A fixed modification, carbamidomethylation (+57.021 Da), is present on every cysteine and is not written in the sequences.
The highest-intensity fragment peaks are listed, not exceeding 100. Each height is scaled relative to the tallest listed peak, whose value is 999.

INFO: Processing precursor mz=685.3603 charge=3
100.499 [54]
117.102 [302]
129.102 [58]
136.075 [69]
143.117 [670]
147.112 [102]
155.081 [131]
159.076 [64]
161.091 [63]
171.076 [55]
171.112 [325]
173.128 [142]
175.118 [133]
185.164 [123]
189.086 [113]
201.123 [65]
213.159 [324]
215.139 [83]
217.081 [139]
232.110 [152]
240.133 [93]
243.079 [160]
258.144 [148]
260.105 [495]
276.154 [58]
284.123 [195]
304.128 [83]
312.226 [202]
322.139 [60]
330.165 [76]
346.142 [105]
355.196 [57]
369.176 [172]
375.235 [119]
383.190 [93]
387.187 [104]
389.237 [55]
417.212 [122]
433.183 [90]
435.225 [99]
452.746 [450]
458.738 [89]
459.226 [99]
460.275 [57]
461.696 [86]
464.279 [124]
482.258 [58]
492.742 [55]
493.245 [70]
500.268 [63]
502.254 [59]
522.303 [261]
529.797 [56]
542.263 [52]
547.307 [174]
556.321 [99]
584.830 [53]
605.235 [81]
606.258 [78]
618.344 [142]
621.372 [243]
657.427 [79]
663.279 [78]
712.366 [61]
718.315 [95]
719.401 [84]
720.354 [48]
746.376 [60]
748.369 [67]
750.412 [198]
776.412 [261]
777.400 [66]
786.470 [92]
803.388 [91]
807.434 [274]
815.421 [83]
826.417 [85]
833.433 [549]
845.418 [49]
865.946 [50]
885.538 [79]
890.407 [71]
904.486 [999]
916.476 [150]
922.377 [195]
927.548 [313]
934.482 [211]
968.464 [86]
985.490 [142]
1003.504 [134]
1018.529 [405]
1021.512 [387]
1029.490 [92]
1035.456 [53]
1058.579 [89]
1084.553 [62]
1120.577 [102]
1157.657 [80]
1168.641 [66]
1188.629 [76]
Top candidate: GLSELGYTLVSTGGTASALEK
Confidence: confident, 99%
Modified residues: none | Calculated mass: 2053.0579 Da | Bond coverage: 16 of 20 | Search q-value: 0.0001 | Neutral mass: 2053.059 Da
Fragment annotation: 147.112 -> y_1 | 276.154 -> y_2 | 389.237 -> y_3 | 460.275 -> y_4 | 547.307 -> y_5 | 618.344 -> y_6 | 776.412 -> y_8 | 833.433 -> y_9 | 1021.512 -> y_11 | 171.112 -> b_2 | 258.144 -> b_3 | 387.187 -> b_4 | 500.268 -> b_5 | 720.354 -> b_7 | 934.482 -> b_9 | 1120.577 -> b_11 | 129.102 -> y_1-H2O | 815.421 -> y_9-H2O | 458.738 -> y_10-H2O^2+ | 459.226 -> y_10-NH3^2+ | 1003.504 -> y_11-H2O | 502.254 -> y_11-H2O^2+ | 240.133 -> b_3-H2O | 369.176 -> b_4-H2O | 482.258 -> b_5-H2O | 803.388 -> b_8-H2O | 916.476 -> b_9-H2O | 143.117 -> a_2 | 304.128 -> int GYT-H2O | 322.139 -> int GYT | 330.165 -> int LSE | 435.225 -> int LGYT | 136.075 -> immonium Y
Further peaks fit a co-eluting peptide: VCPTM[Oxidation]LM[Oxidation]GLNPGEVFTVR, 3+, precursor 685.00. Ions: 175.118 -> y_1 | 260.105 -> b_2 | 375.235 -> y_3 | 522.303 -> y_4 | 621.372 -> y_5 | 750.412 -> y_6 | 807.434 -> y_7 | 904.486 -> y_8 | 922.377 -> b_8 | 1018.529 -> y_9 | 1188.629 -> y_11

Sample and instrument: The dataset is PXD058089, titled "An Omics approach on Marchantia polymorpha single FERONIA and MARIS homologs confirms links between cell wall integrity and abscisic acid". The analysed material came from Marchantia polymorpha. Recorded for this sample: run type: fraction series; material: thallus with rhizoids; pooled conditions: Tak-1, Tak-2, Mpfer-1, Mpmri-1; extract: strong cation exchange fractionation; fraction: SCX fraction 6. Digestion of the proteins employed trypsin. Fragment spectra were generated by HCD and measured on Q Exactive Plus.